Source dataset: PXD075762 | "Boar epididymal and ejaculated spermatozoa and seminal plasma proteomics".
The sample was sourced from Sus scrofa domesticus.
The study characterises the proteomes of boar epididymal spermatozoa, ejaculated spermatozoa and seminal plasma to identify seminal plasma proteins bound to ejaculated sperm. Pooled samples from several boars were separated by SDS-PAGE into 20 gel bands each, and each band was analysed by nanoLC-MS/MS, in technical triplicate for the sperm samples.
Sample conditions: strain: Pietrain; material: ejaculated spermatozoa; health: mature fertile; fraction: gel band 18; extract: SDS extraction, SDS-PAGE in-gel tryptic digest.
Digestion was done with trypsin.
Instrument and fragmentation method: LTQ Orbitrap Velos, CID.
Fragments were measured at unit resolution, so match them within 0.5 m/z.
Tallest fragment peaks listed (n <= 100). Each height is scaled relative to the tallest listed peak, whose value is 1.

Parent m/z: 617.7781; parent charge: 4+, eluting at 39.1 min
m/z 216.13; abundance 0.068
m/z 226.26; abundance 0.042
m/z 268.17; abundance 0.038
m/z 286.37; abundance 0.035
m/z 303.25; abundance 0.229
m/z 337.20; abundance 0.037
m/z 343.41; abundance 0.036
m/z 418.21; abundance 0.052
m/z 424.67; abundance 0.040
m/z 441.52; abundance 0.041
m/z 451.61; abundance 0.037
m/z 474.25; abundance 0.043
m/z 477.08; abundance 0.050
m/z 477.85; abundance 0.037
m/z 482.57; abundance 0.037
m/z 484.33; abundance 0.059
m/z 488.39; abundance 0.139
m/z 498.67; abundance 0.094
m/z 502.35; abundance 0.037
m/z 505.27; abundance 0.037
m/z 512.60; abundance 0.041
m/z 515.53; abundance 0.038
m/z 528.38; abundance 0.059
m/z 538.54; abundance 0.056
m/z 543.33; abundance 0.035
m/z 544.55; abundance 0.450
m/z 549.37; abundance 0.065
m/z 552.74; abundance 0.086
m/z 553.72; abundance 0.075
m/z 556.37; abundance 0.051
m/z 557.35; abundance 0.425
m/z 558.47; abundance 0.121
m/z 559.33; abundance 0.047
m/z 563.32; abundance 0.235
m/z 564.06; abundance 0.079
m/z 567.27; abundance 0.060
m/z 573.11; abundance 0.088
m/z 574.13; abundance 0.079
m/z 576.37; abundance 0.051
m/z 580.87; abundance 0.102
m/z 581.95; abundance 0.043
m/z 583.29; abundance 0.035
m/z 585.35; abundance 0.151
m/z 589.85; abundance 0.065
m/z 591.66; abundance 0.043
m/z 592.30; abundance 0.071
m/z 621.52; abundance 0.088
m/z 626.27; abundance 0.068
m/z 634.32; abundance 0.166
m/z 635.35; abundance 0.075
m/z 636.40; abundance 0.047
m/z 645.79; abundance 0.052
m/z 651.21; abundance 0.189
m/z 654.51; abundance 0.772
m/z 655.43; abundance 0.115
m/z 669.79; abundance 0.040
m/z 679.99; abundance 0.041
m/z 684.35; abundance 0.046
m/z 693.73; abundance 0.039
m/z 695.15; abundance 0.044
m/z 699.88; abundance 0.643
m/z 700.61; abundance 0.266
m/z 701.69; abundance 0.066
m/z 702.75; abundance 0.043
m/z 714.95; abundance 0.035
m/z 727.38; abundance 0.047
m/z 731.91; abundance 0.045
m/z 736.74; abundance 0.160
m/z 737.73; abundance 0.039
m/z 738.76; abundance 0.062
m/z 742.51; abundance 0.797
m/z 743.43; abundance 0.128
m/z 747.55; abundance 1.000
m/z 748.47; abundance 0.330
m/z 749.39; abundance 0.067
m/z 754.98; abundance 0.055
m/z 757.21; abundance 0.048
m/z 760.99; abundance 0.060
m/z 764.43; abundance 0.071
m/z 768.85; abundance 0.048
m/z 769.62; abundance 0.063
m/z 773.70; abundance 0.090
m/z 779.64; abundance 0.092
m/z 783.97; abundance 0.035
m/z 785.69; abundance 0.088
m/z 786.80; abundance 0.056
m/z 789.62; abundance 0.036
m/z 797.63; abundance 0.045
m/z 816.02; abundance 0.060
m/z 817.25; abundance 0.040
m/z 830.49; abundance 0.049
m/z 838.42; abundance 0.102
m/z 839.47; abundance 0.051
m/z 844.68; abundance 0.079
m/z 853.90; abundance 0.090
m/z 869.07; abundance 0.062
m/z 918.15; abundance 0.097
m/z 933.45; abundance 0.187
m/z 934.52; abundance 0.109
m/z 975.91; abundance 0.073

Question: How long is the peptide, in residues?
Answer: The peptide has 20 residues.

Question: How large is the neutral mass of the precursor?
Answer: 2467.083 Da, calculated as (m/z − 1.00728) × 4.

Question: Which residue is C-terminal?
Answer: Residue: arginine (R).

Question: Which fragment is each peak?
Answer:
| m/z | ion |
|---|---|
| 747.55 | y12 2+ |
| 742.51 | y18 3+ |
| 654.51 | y11 2+ |
| 699.88 | y17 3+ |
| 544.55 | y13 3+ |
| 557.35 | y9 2+ |
| 563.32 | y14 3+ |
| 634.32 | b5 |
| 488.39 | b8 2+ or y5-NH3 |
| 838.42 | b7 |
| 918.15 | y15 2+ |
| 498.67 | y12 3+ |
| 785.69 | y19 3+ |
| 635.35 | b5 isotope |
| 216.13 | a2 |
| 839.47 | b7 isotope |
| 505.27 | y5 |

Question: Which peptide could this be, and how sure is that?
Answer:
* NEKFDFGHWGHC(+57.02)REYTSAAR (confidence 0.99)

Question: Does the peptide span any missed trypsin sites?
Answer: 2 altogether: after K3 and R13.